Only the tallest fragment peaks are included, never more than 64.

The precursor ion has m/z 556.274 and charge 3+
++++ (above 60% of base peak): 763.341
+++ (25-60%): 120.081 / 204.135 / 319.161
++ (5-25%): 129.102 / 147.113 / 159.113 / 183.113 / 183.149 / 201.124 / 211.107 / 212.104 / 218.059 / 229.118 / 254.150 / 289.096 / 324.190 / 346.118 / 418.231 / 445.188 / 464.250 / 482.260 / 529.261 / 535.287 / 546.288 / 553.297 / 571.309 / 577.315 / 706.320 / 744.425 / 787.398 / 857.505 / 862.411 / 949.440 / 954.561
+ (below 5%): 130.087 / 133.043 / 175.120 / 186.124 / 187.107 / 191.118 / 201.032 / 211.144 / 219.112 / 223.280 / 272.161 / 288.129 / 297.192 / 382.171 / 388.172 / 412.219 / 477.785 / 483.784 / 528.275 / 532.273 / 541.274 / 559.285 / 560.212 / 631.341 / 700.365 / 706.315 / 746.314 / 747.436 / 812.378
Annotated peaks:
ion	m/z
y1	147.113
y2	204.135
y3	319.161
y4	418.231
y5	546.288
y6	706.320
y7	763.341
y7 2+	382.171
y8	862.411
y9	949.440
b2	229.118
b6	571.309
y1-H2O	129.102
y1-NH3	130.087
y2-H2O	186.124
y2-NH3	187.107
y5-H2O	528.275
y5-NH3	529.261
y7-NH3	746.314
b2-H2O	211.107
b3-H2O	324.190
b5-H2O	482.260
b6-H2O	553.297
b7-H2O	700.365
b8-H2O	787.398
a2	201.124
internal-AF-CO	191.118
internal-GC(cam)	218.059
internal-AF	219.112
internal-LGT-H2O	254.150
internal-LGT	272.161
internal-C(cam)Q	289.096
internal-GC(cam)Q	346.118
internal-VGC(cam)Q	445.188
F immonium	120.081
C(cam) immonium	133.043
Putative IDs:
- EVLGTAFSVGC(cam)QVDGK: high
Mods: carbamidomethylation on C11
Theoretical neutral mass: 1665.8032 Da
Explained intensity: 76%
Protein match: 60S ribosomal protein L12 (BJF96_g9574, A0A2J8F005)
Organism: Verticillium dahliae
Observed mass: 1665.800 Da

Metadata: In terms of species, the sample is from Verticillium dahliae JR2. Conditions of this sample: strain: JR2; material: mycelium; medium: simulated xylem medium; time: 2 days; extract: GFP pull-down eluate. The peptides come from proteins digested with trypsin. The mass spectrometer was Q Exactive HF. Peaks come from MaxQuant's processed lists, in which most multiply charged fragments are given as 1+.